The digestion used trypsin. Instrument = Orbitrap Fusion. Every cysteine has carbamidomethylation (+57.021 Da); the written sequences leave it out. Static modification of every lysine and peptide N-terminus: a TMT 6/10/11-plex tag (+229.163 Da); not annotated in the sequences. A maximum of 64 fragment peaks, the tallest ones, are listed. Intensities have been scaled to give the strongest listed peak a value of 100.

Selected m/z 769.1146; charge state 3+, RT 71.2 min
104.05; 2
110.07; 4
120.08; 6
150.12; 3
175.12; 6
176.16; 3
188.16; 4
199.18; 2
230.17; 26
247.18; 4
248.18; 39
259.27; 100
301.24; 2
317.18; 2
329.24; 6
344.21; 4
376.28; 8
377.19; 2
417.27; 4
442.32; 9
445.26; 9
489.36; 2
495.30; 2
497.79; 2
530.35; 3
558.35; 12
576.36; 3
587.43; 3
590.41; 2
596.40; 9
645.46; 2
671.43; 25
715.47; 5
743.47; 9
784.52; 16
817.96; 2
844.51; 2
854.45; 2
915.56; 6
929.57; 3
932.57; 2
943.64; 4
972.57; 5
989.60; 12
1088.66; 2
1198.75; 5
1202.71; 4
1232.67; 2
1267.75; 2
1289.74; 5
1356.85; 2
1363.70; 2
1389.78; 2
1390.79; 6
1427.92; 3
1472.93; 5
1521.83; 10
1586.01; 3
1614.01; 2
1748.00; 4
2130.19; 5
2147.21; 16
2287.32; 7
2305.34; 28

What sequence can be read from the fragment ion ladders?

Precursor at m/z 769.1146 and 3+, hence neutral mass 2304.322 Da.

The y ions, taken from the C-terminus, build up from water plus a proton (19.018):
y1 175.12: +156.10 = R
y3 645.46: +470.34 = possibly K(+229.16) + L/I (order not shown)
y 932.57: +287.11 = possibly T + W (order not shown)
y 989.60: +57.03 = G
y 1088.66: +99.06 = V
y 1202.71: +114.05 = N
y 1289.74: +87.03 = S
y 1390.79: +101.05 = T
y 1521.83: +131.04 = M
y 1748.00: +226.17 = a gap consistent with L/I + L/I
MH+ - last y ion: 557.33 = an open gap

In the b series, reading runs from the N-terminus and begins at a proton (1.007):
b1 344.21: +343.20 = N with the terminal +229.16
b2 445.26: +101.05 = T
b3 558.35: +113.09 = L/I
b4 671.43: +113.08 = L/I
b5 784.52: +113.09 = L/I
b6 915.56: +131.04 = M

Sequence with mass gaps: NTLLLMTSNVG<gap 287.11><gap 470.34>R. Any L could be I.

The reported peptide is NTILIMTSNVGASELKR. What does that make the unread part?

ASE weighs 287.112, for the gap of 287.11.
LK(+229.16) weighs 470.342, for the gap of 470.34.
Total: 2304.324 Da calculated, 2304.322 Da from the precursor.

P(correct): 99%
Ions assigned: immonium M = 104.05, y1 = 175.12, whole tag = 230.17, b1 = 344.21, a2 = 417.27, b2 = 445.26, y7 2+ = 495.30, a3 = 530.35, b3 = 558.35, y3 = 645.46, b4 = 671.43, b5 = 784.52, y13 2+ = 817.96, y5-NH3 = 844.51, b6 = 915.56, y6 = 932.57, y7-NH3 = 972.57, y7 = 989.60, y8 = 1088.66, y9 = 1202.71, y10 = 1289.74, y11 = 1390.79, y12 = 1521.83, y14 = 1748.00, prec = 2305.34